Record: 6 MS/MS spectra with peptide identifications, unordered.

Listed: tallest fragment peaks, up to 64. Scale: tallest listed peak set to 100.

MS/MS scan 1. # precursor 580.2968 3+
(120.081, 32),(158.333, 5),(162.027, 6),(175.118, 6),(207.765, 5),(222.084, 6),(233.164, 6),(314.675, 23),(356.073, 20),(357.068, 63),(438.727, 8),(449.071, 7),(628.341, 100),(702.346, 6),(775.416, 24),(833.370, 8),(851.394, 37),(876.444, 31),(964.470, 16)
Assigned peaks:
- 120.08: immonium F
- 175.12: y1+
- 314.68: y5++
- 628.34: y5+
- 775.42: y6+
- 833.37: b8-H2O+
- 851.39: b8+
- 964.47: b9+
Likeliest peptide: VHSPDLSDIFPNIER
Conf.: fairly confident, 90%

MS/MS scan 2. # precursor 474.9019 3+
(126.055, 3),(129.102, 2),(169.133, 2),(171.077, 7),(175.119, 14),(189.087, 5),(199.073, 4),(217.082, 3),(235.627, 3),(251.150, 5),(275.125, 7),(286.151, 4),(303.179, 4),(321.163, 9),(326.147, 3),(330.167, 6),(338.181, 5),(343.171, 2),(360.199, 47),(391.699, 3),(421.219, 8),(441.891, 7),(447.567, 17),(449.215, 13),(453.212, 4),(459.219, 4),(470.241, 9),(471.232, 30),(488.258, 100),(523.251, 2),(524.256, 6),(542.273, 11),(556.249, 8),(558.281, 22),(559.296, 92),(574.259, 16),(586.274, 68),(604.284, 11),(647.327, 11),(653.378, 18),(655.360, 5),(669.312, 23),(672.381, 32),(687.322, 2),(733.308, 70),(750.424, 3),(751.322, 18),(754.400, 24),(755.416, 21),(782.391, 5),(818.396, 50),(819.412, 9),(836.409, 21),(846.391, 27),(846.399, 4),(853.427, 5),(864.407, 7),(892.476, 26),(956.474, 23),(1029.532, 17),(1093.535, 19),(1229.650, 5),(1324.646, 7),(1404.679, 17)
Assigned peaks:
- 175.12: y1+
- 189.09: a2+
- 199.07: b2-H2O+
- 217.08: b2+
- 251.15: internal LH
- 275.13: internal HH
- 286.15: y2-NH3+
- 303.18: y2+
- 330.17: b3+
- 338.18: internal SLH
- 343.17: y3-NH3+
- 360.20: y3+
- 449.22: b4-H2O+
- 459.22: b8-H2O++
- 471.23: y4-NH3+
- 488.26: y4+
- 523.25: b9-H2O++
- 542.27: y5-NH3+
- 559.30: y5+
- 586.27: b5-H2O+
- 604.28: b5+
- 647.33: y11++
- 655.36: y6-NH3+
- 672.38: y6+
- 687.32: b6-CH4SO+
- 733.31: b6-H2O+
- 751.32: b6+
- 755.42: y7-CH4SO+
- 819.41: y7+
- 836.41: a7+
- 846.39: b7-H2O+
- 864.41: b7+
- 892.48: y8-CH4SO+
- 956.47: y8+
- 1029.53: y9-CH4SO+
- 1093.54: y9+
- 1229.65: y11-CH4SO+
Likeliest peptide: ESLHHM(ox)LAQGQR
Conf.: confident, 99%

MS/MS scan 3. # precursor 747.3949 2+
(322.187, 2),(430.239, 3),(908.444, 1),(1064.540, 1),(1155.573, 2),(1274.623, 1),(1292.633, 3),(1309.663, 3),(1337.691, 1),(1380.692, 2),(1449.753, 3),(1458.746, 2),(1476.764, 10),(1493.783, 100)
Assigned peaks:
- 322.19: b3+
- 430.24: y4+
- 908.44: b8+
- 1064.54: b9+
- 1155.57: y10-NH3+
- 1292.63: y11-NH3+
- 1309.66: y11+
- 1380.69: y12+
- 1493.78: prec+
Likeliest peptide: LAHTEQVERPTGR
Conf.: fairly confident, 90%

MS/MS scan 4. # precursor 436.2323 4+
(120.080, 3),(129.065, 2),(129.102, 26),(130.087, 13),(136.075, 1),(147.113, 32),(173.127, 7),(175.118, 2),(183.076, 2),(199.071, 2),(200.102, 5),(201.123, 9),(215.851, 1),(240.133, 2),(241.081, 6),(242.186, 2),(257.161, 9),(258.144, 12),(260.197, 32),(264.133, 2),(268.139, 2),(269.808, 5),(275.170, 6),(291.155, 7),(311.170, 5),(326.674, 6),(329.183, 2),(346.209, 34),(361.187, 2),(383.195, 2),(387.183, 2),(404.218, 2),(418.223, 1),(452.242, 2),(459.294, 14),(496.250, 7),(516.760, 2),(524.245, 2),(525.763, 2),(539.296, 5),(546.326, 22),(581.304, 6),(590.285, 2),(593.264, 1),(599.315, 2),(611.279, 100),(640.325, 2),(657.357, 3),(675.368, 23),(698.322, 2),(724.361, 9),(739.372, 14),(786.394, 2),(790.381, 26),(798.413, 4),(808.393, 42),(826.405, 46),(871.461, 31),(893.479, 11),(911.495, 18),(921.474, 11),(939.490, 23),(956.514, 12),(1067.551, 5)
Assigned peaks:
- 129.10: y1-H2O+
- 130.09: y1-NH3+
- 147.11: y1+
- 173.13: internal SL-CO
- 200.10: internal AQ
- 201.12: internal SL
- 257.16: y2-H2O+
- 258.14: y2-NH3+
- 275.17: y2+
- 291.16: b5++
- 326.67: b6++
- 329.18: y3-NH3+
- 346.21: y3+
- 361.19: b7-H2O++
- 459.29: y4+
- 525.76: b10-NH3++
- 546.33: y5+
- 581.30: b5+
- 590.29: b11-NH3++
- 657.36: y6-H2O+
- 675.37: y6+
- 739.37: b7+
- 786.39: y7-NH3+
- 798.41: b15++
- 808.39: b8-H2O+
- 826.41: b8+
- 871.46: prec++
- 911.50: a9+
- 921.47: b9-H2O+
- 939.49: b9+
- 1067.55: b10+
Likeliest peptide: KSEVHASSLQESLAQK
Conf.: confident, 99%

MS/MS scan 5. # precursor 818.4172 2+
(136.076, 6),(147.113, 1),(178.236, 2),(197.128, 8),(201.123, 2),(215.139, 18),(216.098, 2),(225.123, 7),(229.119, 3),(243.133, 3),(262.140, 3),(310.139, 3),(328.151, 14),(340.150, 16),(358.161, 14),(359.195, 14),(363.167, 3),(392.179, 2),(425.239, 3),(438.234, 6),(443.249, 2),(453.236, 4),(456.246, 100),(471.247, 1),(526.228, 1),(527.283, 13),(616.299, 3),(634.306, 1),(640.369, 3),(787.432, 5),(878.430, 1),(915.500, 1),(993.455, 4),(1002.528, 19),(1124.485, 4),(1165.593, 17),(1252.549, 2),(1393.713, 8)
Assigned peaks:
- 136.08: immonium Y
- 147.11: y1+
- 201.12: internal ID-CO
- 215.14: a2+
- 216.10: internal SQ
- 225.12: b2-H2O+
- 229.12: internal ID
- 243.13: b2+
- 262.14: y2+
- 310.14: internal PPD
- 340.15: b3-H2O+
- 358.16: b3+
- 359.20: y3+
- 363.17: internal SQF
- 392.18: internal DLY
- 438.23: y4-H2O+
- 443.25: a4+
- 453.24: b4-H2O+
- 456.25: y4+
- 471.25: b4+
- 526.23: internal YSQF
- 527.28: y5+
- 616.30: b5-H2O+
- 634.31: b5+
- 640.37: y6+
- 787.43: y7+
- 915.50: y8+
- 1002.53: y9+
- 1165.59: y10+
- 1393.71: y12+
Likeliest peptide: EIDLYSQFLAPPDK
Conf.: confident, 99%

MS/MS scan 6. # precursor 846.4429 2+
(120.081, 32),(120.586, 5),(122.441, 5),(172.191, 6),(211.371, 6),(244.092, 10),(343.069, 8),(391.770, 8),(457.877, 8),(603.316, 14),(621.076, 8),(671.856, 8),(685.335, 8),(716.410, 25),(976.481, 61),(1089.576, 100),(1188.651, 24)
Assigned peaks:
- 120.08: immonium F
- 603.32: b5+
- 716.41: b6+
- 976.48: b8+
- 1089.58: b9+
- 1188.65: y10+
Likeliest peptide: LFNEVLMEISQNVR
Conf.: fairly confident, 90%

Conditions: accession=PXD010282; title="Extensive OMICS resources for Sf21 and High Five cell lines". Species in the dataset: Spodoptera frugiperda and Trichoplusia ni. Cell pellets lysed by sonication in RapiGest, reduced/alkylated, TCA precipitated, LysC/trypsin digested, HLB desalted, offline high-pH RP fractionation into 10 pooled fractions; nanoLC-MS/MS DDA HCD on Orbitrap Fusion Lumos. The digestion used trypsin. Processing: isotope clusters collapsed and converted to charge 1; other peaks left as measured.